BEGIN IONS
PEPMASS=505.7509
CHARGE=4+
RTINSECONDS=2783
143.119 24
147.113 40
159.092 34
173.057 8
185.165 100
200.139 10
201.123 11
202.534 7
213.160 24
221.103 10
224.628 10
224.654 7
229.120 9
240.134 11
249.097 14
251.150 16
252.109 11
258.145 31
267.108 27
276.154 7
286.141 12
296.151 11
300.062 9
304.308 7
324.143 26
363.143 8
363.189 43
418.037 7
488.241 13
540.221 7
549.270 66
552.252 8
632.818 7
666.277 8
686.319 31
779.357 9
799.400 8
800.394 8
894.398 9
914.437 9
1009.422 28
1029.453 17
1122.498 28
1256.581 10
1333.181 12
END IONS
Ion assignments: 147.113 [y1]; 276.154 [y2]; 363.189 [y3]; 549.270 [y4]; 686.319 [y5]; 799.400 [y6]; 914.437 [y7]; 1029.453 [y8]; 1256.581 [y10]; 213.160 [b2]; 258.145 [y2-H2O]; 185.165 [a2]; 173.057 [internal DG]; 201.123 [internal LD-CO]; 229.120 [internal LD]; 249.097 [internal EH-H2O]; 251.150 [internal LH]; 252.109 [internal HN]; 267.108 [internal EH]; 286.141 [internal LDG]; 296.151 [internal HW-CO]; 324.143 [internal HW]; 540.221 [internal HWSE]; 552.252 [internal DLHW]; 159.092 [immonium W]
Candidate sequences:
  VLDGIEHNLDDLHWSEK 99%
PTMs: none | Error: +2.3 ppm | Cleavages seen: 10 of 16 | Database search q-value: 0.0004 | Species: Sordaria macrospora | Residues the ladder does not order: V1-L2, D3-H7, N8-L9

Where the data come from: Biological source: Sordaria macrospora. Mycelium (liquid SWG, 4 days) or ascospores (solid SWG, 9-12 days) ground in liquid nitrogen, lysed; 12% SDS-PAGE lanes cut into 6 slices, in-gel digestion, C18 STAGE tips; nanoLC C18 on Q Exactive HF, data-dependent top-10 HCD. The sample: genotype: wild type; medium: SWG medium. The proteins underwent trypsin digestion. The mass spectrometer used was Q Exactive HF, with HCD as the fragmentation method.